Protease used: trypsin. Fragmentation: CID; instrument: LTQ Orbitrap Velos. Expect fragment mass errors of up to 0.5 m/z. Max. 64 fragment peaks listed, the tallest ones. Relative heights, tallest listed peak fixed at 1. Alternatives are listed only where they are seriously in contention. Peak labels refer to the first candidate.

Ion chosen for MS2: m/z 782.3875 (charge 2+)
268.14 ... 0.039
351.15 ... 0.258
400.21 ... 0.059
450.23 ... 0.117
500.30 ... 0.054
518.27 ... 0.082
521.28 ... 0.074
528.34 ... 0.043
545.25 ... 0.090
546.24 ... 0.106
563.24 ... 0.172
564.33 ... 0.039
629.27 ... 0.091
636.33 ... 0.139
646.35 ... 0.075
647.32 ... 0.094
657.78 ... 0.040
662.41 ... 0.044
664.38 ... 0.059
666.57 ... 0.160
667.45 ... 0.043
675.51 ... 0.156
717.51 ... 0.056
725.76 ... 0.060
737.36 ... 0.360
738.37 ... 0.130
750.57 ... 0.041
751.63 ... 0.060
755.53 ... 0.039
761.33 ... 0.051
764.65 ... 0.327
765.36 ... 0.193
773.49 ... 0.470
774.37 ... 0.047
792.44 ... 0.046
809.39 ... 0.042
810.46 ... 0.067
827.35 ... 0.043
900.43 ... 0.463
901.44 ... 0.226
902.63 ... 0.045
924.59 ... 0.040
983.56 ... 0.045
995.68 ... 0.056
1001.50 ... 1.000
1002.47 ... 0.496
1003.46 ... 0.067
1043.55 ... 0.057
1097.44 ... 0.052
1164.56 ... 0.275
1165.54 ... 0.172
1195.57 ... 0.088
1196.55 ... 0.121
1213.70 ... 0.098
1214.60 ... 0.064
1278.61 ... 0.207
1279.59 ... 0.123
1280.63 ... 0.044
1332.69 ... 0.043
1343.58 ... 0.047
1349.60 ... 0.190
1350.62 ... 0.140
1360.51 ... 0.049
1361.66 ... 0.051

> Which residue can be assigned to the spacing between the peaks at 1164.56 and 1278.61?
The two peaks differ by 114.05; this matches asparagine (N), residue mass 114.04.

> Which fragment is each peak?
ion	m/z
y3 +FGK	351.15
y4 +V	450.23
y5 +A	521.28
y6 +D	636.33
y7 +T	737.36
y8 +Y	900.43
y9 +T	1001.50
y10 +Y	1164.56
y11 +N	1278.61
y12 +A	1349.60
y12 2+	675.51
y13 2+ +T	725.76
b4	400.21
b5 +Y	563.24
b6 +T	664.38
b7 +Y	827.35
b9 +TD	1043.55
b11 +AV	1213.70
b12 +F	1360.51
y9-H2O	983.56
b3-H2O	268.14
b5-H2O	545.25
b5-NH3	546.24
b6-H2O	646.35
b6-NH3	647.32
b7-H2O	809.39
b7-NH3	810.46
b10-NH3	1097.44
b11-H2O	1195.57
b11-NH3	1196.55
b12-NH3	1343.58
precursor-H2O 2+	773.49
b5 iso1	564.33
y7 iso1	738.37
y8 iso1	901.44
y9 iso1	1002.47
y10 iso1	1165.54
b11 iso1	1214.60
y11 iso1	1279.59
y12 iso1	1350.62
b12 iso1	1361.66

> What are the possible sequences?
LTANYTYTDAVFGK - 99%

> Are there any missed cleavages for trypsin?
None.

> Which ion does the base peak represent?
The signal at m/z 1001.50 corresponds to y9, namely the last 9 residues (TYTDAVFGK), charge 1+.

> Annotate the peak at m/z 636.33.
The ion y6 gives the peak at m/z 636.33; it corresponds to the last 6 residues (DAVFGK), charge 1+.

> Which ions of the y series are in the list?
y3, y4, y5, y6, y7, y8, y9, y10, y11, y12 and y13.